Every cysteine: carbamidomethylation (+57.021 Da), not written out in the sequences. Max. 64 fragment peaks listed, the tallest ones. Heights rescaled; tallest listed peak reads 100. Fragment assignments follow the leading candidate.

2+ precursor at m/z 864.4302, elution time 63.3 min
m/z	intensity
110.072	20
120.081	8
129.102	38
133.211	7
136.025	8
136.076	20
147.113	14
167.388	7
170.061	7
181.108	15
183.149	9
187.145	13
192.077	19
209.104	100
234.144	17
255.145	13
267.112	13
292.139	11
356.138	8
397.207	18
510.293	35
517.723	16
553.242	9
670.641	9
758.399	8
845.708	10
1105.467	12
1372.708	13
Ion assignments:
mz,ion
147.113,y1
234.144,y2
397.207,y3
510.293,y4
1372.708,y12
209.104,b2
356.138,b3
517.723,b9^2
1105.467,b10
553.242,b10^2
129.102,y1-18
292.139,b3-64
181.108,a2
110.072,immonium H
120.081,immonium F
136.076,immonium Y
Peptide candidates:
* AHM[Oxidation]GMFTELAILYSK, firm
Modified residues: oxidation on M3 | Chemical formula: C78H122N18O22S2 | Theoretical neutral mass: 1726.8423 Da | Precursor error: +2.1 ppm | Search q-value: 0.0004

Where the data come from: Sample origin: Homo sapiens. The proteins were cleaved with trypsin. Instrument: Q Exactive HF.